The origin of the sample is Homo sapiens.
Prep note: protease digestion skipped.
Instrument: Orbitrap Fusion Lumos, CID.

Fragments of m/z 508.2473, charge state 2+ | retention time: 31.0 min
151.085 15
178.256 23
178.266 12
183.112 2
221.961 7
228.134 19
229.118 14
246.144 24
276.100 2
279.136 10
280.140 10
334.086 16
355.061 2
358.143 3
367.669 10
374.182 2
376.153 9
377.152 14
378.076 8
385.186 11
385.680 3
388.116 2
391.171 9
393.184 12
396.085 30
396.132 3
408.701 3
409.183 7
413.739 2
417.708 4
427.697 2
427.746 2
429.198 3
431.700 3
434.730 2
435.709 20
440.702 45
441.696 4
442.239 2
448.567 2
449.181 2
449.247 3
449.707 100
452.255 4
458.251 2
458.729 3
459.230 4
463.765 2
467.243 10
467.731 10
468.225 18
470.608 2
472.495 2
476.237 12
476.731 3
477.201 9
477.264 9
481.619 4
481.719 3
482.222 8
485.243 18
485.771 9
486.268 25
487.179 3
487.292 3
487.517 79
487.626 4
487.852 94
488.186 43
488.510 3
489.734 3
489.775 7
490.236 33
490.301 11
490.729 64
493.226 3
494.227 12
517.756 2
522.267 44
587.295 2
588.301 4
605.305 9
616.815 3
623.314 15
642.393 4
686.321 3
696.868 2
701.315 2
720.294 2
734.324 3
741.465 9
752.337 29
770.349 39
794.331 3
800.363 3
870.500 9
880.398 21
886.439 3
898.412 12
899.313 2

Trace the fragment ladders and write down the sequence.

Since the precursor at m/z 508.2473 has charge 2+, its neutral mass is 1014.480 Da.

The y ladder begins at 19.018 (water plus a proton) and is read from the C-terminus:
y2 246.144: +227.126 = maybe A + R, or L/I + N, or Q + V; order not shown
y3 393.184: +147.040 = M(+15.99)
y4 494.227: +101.043 = T
y ion 886.439: +392.212 = residues not identified by this step
What is left from the last y ion to MH+: 129.05 = E

b series, N-terminal end first, starting from the mass of a proton (1.007):
b ion 409.183: +408.176 = residues not identified by this step
b ion 522.267: +113.084 = L/I
b ion 623.314: +101.047 = T
b ion 770.349: +147.035 = M(+15.99)
b ion 898.412: +128.063 = Q
Taking water and the last b ion from MH+ leaves 99.06 = V

Given the precursor mass, the b ion at 409.183 and the y ion at 886.439 break bonds that are 279.13 apart: residues not identified by this step

These singly charged ions give only part of the sequence: E{279.13}LTM[Oxidation]QV. L = Leu or Ile.

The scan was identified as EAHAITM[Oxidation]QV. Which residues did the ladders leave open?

279.13 Da is AHA, whose residues add up to 279.133.
The peptide's calculated mass is 1014.480 Da.

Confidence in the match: 0.99
Annotated peaks:
246.144,y2
393.184,y3
494.227,y4
886.439,y8
409.183,b4
522.267,b5
623.314,b6
770.349,b7
385.680,b7^2
898.412,b8
449.707,b8^2
228.134,y2-H2O
229.118,y2-NH3
376.153,y3-NH3
477.201,y4-NH3
391.171,b4-H2O
605.305,b6-H2O
752.337,b7-H2O
880.398,b8-H2O
440.702,b8-H2O^2
280.140,internal AHA
490.236,internal ITM[Oxidation]Q